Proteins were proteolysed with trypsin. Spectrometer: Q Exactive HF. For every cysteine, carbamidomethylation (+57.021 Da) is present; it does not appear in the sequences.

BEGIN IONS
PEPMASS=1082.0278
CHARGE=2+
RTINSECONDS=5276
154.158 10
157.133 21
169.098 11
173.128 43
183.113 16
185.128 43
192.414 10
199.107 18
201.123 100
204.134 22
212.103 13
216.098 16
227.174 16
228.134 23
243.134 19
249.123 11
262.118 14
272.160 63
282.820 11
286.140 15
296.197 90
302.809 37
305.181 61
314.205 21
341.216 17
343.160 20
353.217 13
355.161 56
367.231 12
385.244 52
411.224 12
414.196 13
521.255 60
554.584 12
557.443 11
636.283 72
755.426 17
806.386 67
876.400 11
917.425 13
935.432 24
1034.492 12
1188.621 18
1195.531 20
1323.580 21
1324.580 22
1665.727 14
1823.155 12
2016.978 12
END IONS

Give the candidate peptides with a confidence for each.
ISLAINDIECVEGIDSETGK
Assignment confidence: 0.99

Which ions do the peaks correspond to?
- y2, 204.134
- y3, 305.181
- y5, 521.255
- y6, 636.283
- y8, 806.386
- y9, 935.432
- y10, 1034.492
- y12, 1323.580
- y15, 1665.727
- b2, 201.123
- b3, 314.205
- b4, 385.244
- y9-H2O, 917.425
- b2-H2O, 183.113
- b3-H2O, 296.197
- b4-H2O, 367.231
- a2, 173.128
- int. LA-CO, 157.133
- int. LA, 185.128
- int. IN, 228.134
- int. IE, 243.134
- int. SLA, 272.160
- int. VEG, 286.140
- int. IND, 343.160
- int. AIND, 414.196
- y12 iso1, 1324.580

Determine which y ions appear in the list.
y2, y3, y5, y6, y8, y9, y10, y12 and y15.

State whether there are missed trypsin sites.
No.

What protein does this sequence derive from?
Outer spore wall assembly protein SHE10 (SHE10, P53075), residues 334 to 353.

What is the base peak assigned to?
The ion b2 accounts for m/z 201.123: the first 2 residues (IS), charge 1+.